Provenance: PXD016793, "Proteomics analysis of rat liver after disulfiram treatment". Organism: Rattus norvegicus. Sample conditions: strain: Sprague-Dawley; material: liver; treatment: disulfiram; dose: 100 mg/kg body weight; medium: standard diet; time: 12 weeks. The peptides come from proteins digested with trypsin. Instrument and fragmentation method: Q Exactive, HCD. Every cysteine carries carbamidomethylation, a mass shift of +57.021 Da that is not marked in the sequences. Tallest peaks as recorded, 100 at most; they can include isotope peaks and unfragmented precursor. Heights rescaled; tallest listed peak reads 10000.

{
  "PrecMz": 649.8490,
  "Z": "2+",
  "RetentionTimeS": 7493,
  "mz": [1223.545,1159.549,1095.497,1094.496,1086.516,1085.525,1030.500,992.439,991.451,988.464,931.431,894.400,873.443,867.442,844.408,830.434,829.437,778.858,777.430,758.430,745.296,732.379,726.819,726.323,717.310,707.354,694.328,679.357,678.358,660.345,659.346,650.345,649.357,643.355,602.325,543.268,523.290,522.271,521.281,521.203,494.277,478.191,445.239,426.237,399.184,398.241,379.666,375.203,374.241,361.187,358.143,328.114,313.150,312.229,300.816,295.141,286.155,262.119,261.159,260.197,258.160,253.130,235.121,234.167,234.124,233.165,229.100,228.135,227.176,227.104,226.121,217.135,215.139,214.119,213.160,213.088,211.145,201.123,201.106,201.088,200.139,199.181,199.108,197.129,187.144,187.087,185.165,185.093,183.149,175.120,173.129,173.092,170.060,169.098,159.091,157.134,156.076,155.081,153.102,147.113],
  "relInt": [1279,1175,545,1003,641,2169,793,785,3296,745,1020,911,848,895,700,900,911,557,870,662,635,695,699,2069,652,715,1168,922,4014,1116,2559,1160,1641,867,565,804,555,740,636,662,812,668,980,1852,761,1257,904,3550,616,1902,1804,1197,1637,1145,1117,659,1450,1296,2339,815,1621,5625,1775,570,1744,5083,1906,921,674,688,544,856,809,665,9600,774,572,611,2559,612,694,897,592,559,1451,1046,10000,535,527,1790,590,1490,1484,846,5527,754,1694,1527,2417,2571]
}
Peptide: FINFVPTNLPH
Chance of being right: 99%
Other contenders: none close
Formula: C63H91N15O15
Error: +1.2 ppm
Matched intensity: 19%
Bonds covered: 6 of 10
Precursor neutral mass: 1297.683 Da
Specificity: one end was not made by the enzyme
Residues whose order the peaks leave open: F1-I2, P6-L9
Matched peaks:
ion	m/z
y1	156.08
y2	253.13
y6	678.36
y7	777.43
b2	261.16
b3	375.20
b4	522.27
y2-H2O	235.12
a2	233.17
a4	494.28
a2 iso1	234.17
y6 iso1	679.36